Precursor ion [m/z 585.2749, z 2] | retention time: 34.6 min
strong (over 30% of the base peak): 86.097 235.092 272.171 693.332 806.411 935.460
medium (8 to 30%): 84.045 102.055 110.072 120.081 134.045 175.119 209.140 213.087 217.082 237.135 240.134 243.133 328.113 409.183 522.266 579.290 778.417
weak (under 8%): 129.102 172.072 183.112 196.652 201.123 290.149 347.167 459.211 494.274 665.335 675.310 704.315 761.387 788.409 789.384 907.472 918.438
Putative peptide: HVGDLGNLETD (confidence 99%)
Modifications: none | Chemical formula: C48H76N14O20 | Mass error: -0.7 ppm | Matched intensity: 83% | Backbone bonds with an ion: 8 of 10 | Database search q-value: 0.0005 | Protein: Superoxide dismutase [Cu-Zn] (SMACR_05035, A0A8S9A5J0) | Taxon: Sordaria macrospora | Cleavage: one end was not made by the enzyme | Order taken from the database: H1-V2, G3-D4
Peaks accounted for: 134.045 = y1; 235.092 = y2; 237.135 = b2; 409.183 = b4; 522.266 = b5; 579.290 = b6; 290.149 = b6^2+; 693.332 = b7; 347.167 = b7^2+; 806.411 = b8; 935.460 = b9; 217.082 = y2-H2O; 459.211 = y4-H2O; 788.409 = b8-H2O; 789.384 = b8-NH3; 918.438 = b9-NH3; 209.140 = a2; 494.274 = a5; 665.335 = a7; 778.417 = a8; 172.072 = internal GN; 243.133 = internal LE; 84.045 = imm. E-H2O; 86.097 = imm. L/I; 102.055 = imm. E; 110.072 = imm. H

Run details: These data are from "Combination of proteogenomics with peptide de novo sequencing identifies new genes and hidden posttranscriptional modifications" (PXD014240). Origin (species): Sordaria macrospora. The sample: strain: R19027 (wild type); genotype: wild type; genome: PRJNA391581; material: mycelium; time: 7 days; medium: BMM liquid medium; method: trypsin digestion, pH 8. The protein sample was treated with trypsin for digestion.